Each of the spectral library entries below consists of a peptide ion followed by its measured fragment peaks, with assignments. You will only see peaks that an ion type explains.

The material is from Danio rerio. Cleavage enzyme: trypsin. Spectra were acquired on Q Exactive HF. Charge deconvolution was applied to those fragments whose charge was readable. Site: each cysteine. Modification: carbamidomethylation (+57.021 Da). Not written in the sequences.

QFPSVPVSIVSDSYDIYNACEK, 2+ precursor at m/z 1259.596
185.092|62 <internal PS>
248.139|135 <a2>
258.123|62 <b2-H2O>
266.151|169 <internal PSV-H2O>
276.135|155 <b2>
284.162|83 <internal PSV>
356.160|85 <b3-NH3>
541.277|196 <b5-H2O>
559.289|99 <b5>
621.262|102 <y5>
784.328|144 <y6>
897.417|110 <y7>
1012.438|79 <y8>
1262.543|205 <y10>
1464.602|254 <y12>
1563.689|194 <y13>
1763.775|223 <y15>
1959.909|1000 <y17>
2243.050|118 <b20>
Posterior probability: 99%

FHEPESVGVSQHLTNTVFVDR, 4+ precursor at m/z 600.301
173.129|81 <internal TV-CO>
175.119|181 <y1>
187.145|94 <internal LT-CO>
201.124|72 <internal TV>
215.139|96 <internal LT>
285.135|243 <b2>
290.147|65 <y2>
389.215|126 <y3>
414.178|384 <b3>
536.284|1000 <y4>
635.350|125 <y5>
727.301|64 <b6>
778.399|54 <y14-NH3^2+>
883.404|88 <b8>
951.485|85 <y8>
1572.813|201 <y14>
1662.783|75 <b15>
1745.829|106 <b16-H2O>
Posterior probability: 99%

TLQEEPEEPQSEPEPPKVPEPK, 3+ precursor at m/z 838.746
187.145|284 <a2>
215.139|98 <b2>
226.118|64 <internal PQ>
227.103|108 <internal EP>
244.166|248 <y2>
258.109|117 <internal QE>
343.199|82 <b3>
356.146|160 <internal EEP>
387.152|124 <internal QEE>
442.193|63 <internal EPQS>
470.262|224 <y4>
472.240|77 <b4>
601.282|77 <b5>
648.371|85 <internal PEPPKV>
891.531|471 <y8>
1013.482|59 <y18-NH3^2+>
1086.516|62 <y19^2+>
1117.633|86 <y10>
1246.659|49 <y11>
1333.690|102 <y12>
1558.815|602 <y14>
1670.827|59 <y15-NH3>
1687.850|74 <y15>
1895.942|46 <y17-H2O>
1913.949|1000 <y17>
2042.994|68 <y18>
2282.069|118 <y20-H2O>
Posterior probability: 99%

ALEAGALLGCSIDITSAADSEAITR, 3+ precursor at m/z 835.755
175.120|138 <y1>
185.128|141 <b2>
199.181|124 <internal LL-CO>
201.123|159 <internal SI>
227.175|130 <internal LL>
229.119|102 <internal ID>
276.166|117 <y2>
314.171|78 <b3>
460.287|155 <y4>
513.265|262 <b6>
589.327|116 <y5>
626.353|278 <b7>
676.366|424 <y6>
739.437|260 <b8>
791.392|537 <y7>
862.427|1000 <y8>
933.464|610 <y9>
1020.495|776 <y10>
1121.545|747 <y11>
1271.645|174 <b13>
1349.665|176 <y13>
Posterior probability: 99%

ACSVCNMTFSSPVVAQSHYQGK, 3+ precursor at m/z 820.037
197.129|99 <internal PV>
204.134|114 <y2>
232.075|288 <b2>
270.182|177 <internal VVA>
275.081|112 <internal CN>
296.197|114 <internal PVV>
301.097|254 <b3-H2O>
319.108|145 <b3>
632.320|102 <y5>
719.351|255 <y6>
847.405|223 <y7>
918.443|641 <y8>
1017.514|373 <y9>
1213.633|1000 <y11>
1300.667|136 <y12>
1534.756|210 <y14>
1766.859|128 <y16>
Posterior probability: 99%